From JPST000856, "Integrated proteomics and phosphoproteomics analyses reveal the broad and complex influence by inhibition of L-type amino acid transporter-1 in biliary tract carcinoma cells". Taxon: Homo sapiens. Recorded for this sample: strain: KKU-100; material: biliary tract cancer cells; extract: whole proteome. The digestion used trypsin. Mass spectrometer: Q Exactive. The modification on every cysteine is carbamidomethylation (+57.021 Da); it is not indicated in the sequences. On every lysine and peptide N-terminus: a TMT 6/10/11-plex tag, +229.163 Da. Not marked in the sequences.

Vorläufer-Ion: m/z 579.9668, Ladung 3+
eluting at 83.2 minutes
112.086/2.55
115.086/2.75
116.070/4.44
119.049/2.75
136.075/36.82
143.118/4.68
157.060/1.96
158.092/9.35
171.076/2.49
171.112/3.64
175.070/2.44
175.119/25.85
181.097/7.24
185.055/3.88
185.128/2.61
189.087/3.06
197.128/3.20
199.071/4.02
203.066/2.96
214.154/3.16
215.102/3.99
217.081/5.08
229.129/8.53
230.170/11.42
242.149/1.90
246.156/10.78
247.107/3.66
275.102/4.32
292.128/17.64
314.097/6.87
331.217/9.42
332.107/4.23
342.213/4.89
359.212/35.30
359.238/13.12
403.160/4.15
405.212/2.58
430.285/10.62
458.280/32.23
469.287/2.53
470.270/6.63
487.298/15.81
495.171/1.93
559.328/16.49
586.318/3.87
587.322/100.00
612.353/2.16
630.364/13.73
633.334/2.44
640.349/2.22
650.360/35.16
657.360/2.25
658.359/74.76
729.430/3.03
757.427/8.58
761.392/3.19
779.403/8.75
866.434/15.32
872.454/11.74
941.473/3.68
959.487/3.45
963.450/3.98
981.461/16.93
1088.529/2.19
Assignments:
ion	m/z
y1	175.12
y2	246.16
y3	359.24
y4	487.30
y5	650.36
y6	779.40
y7	866.43
y8	981.46
b1	359.21
b2	458.28
b3	587.32
b4	658.36
b5	757.43
b6	872.45
b7	959.49
b8	1088.53
y1-NH3	158.09
y2-NH3	229.13
y3-NH3	342.21
y4-H2O	469.29
y4-NH3	470.27
y5-NH3	633.33
y6-H2O	761.39
y8-H2O	963.45
b4-H2O	640.35
b7-H2O	941.47
a1	331.22
a2	430.29
a3	559.33
a4	630.36
a5	729.43
internal-AV-CO	143.12
internal-AV	171.11
internal-DS-CO	175.07
internal-DS-H2O	185.06
internal-LA	185.13
internal-SE-CO	189.09
internal-SE-H2O	199.07
internal-DS	203.07
internal-QL-CO	214.15
internal-VD	215.10
internal-SE	217.08
internal-QL	242.15
internal-YQ	292.13
internal-DSE-H2O	314.10
internal-DSE	332.11
internal-YQL	405.21
internal-DSEY	495.17
imm(R-NH3)	112.09
imm(Y)	136.08
intact tag	230.17
Possible sequences:
- EVEAVDSEYQLAR, 99%
Modifications: only the fixed ones; Formula: C72[13C]4H121N18[15N]O27; Calculated mass: 1736.8784 Da; Intensity explained: 93%; Backbone bonds with an ion: 12 of 12; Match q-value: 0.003; Measured neutral mass: 1736.879 Da; Order not fixed by the main ion series: none